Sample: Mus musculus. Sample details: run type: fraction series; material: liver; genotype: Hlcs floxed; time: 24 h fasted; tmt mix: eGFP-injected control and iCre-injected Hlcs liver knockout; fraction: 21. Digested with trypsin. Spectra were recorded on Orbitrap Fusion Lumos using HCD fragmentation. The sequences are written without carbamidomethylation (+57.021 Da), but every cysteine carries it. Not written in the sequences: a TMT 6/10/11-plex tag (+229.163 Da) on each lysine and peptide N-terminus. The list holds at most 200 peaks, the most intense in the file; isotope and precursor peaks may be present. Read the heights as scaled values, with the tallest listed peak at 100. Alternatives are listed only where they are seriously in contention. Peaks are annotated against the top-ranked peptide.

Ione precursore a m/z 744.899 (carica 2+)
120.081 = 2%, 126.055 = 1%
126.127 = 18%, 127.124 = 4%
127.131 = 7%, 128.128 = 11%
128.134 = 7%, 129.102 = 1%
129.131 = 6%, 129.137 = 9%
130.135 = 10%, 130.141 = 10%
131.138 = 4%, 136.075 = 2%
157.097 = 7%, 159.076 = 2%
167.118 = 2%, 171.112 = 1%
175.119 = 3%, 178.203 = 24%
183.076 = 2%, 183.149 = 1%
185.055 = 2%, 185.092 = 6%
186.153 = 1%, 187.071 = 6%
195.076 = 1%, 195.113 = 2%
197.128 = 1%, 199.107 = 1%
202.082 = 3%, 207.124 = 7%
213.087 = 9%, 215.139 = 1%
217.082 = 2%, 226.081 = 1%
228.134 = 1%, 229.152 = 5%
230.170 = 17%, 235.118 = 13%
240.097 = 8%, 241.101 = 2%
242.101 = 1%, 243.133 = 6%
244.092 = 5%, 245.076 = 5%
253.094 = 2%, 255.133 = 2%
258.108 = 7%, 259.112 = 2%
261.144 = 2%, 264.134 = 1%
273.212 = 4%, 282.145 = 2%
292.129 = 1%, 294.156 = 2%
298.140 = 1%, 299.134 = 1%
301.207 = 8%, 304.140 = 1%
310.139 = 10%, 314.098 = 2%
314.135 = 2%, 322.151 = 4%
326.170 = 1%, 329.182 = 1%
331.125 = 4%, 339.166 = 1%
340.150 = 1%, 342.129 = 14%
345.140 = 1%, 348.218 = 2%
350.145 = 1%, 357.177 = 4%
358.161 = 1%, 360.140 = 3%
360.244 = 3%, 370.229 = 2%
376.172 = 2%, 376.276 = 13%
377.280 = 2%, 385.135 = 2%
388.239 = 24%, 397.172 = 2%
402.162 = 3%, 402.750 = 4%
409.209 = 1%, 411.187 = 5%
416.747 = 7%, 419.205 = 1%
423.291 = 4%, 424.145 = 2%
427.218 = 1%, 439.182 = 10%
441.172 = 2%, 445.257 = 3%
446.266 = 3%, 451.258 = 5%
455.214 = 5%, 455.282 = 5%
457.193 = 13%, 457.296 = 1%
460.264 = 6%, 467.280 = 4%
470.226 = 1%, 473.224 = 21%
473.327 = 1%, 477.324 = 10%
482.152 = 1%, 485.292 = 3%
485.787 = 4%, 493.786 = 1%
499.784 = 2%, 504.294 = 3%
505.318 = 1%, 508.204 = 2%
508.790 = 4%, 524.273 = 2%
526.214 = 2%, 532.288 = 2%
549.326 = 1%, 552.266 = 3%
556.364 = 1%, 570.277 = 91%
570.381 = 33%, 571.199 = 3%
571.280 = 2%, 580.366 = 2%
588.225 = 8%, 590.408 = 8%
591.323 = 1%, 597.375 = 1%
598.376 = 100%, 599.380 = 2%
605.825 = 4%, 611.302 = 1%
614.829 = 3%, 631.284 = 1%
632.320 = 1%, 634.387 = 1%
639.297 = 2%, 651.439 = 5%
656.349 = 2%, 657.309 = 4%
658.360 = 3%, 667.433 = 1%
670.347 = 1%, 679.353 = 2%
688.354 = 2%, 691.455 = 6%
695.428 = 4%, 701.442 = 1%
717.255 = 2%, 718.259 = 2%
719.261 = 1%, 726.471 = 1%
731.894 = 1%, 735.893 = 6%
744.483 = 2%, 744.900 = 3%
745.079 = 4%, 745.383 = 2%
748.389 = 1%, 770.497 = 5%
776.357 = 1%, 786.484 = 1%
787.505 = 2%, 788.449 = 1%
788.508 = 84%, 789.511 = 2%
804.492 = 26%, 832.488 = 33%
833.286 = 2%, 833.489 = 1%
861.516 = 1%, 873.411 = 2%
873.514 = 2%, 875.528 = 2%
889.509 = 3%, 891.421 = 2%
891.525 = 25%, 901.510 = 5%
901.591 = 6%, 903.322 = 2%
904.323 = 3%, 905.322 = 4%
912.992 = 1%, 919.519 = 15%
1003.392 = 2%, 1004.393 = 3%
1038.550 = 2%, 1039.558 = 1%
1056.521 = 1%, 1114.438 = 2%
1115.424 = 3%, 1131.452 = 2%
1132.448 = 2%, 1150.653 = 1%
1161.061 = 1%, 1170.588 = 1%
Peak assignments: y2 261.144, y3 376.172, y4 473.224, y5 570.277, y6 657.309, y8 891.421, b1 301.207, b2 388.239, b3 485.292, b4 598.376, b5 695.428, b6 832.488, b6^2 416.747, b7 919.519, b7^2 460.264, b8^2 508.790, b10^2 614.829, b11^2 679.353, y2-18 243.133, y3-18 358.161, y4-18 455.214, y5-18 552.266, y6-18 639.297, y7-18 776.357, y8-18 873.411, y11-18 1170.588, b2-18 370.229, b3-18 467.280, b4-18 580.366, b7-18 901.510, b7-18^2 451.258, b8-18^2 499.784, b10-18^2 605.825, b11-18^2 670.347, a1 273.212, a2 360.244, a3 457.296, a4 570.381, a5 667.433, a6 804.492, a7 891.525, prec-18^2 735.893, prec^2 744.900, internal-SP-28 157.097, internal-PP-28 167.118, internal-SP 185.092, internal-PP 195.113, internal-PH-28 207.124, internal-PD 213.087, internal-DE-28 217.082, internal-PH 235.118, internal-DE 245.076, internal-SPP-18 264.134, internal-SPP 282.145, internal-PHS-18 304.140, internal-PPD 310.139, internal-PHS 322.151, internal-PDE 342.129, internal-SPPD 397.172, internal-PHSP 419.205, internal-PPDE 439.182, internal-PLPH 445.257, internal-PLPHS 532.288, internal-PHSPPD 631.284, cleaved tag 230.170, reporter ion 126.127, reporter ion 127.124, reporter ion 127.131, reporter ion 128.128, reporter ion 128.134, reporter ion 129.131, reporter ion 129.137, reporter ion 130.135, reporter ion 130.141, reporter ion 131.138, y5 13C 571.280, b4 13C 599.380, b6 13C 833.489
Best hit: ASPLPHSPPDEL, probability 99%
Modified residues: only the fixed ones | Theoretical neutral mass: 1487.7823 Da | Cleavages seen: 11 of 11 | Protein match: Protein canopy homolog 3 (Cnpy3, Q9DAU1) | Position in protein: 265-276 | Observed mass: 1487.783 Da | Order not fixed by the main ion series: none